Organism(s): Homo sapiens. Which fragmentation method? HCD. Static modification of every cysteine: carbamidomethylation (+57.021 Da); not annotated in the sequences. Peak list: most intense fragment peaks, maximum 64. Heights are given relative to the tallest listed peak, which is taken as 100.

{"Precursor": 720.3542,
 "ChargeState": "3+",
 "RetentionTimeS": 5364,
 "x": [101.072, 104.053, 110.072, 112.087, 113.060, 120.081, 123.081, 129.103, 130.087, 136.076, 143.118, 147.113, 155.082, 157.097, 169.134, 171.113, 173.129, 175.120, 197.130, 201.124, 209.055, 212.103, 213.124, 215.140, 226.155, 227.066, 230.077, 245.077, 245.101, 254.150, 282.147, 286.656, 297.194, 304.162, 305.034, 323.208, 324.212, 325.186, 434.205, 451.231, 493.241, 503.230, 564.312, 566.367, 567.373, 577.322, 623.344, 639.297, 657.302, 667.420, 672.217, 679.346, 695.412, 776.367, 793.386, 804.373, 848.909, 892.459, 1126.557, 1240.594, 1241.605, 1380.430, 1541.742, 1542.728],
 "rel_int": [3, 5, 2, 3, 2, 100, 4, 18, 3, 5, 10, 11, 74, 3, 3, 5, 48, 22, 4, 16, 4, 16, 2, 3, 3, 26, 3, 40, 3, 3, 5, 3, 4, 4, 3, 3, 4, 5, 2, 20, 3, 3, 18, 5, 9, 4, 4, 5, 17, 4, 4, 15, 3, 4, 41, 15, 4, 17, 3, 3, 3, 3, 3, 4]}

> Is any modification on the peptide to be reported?
The answer is no.

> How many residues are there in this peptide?
Residues: 19.

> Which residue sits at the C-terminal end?
R, that is, arginine.

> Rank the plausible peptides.
ISSKAMGIMNSFVNDIFER - 90%

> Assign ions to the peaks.
imm F = 120.081, a2 = 173.129, y6 = 793.386, y1 = 175.120, y3 = 451.231, y4 = 564.312, y7 = 892.459, b2 = 201.124, y5 = 679.346, internal-GI-CO = 143.118, internal-GI = 171.113, imm M = 104.053, y6-NH3 = 776.367, y2 = 304.162, internal-ND = 230.077, y10 isotope = 1241.605, y13 = 1541.742, y9 = 1126.557, y10 = 1240.594, imm R-NH3 = 112.087, y3-NH3 = 434.205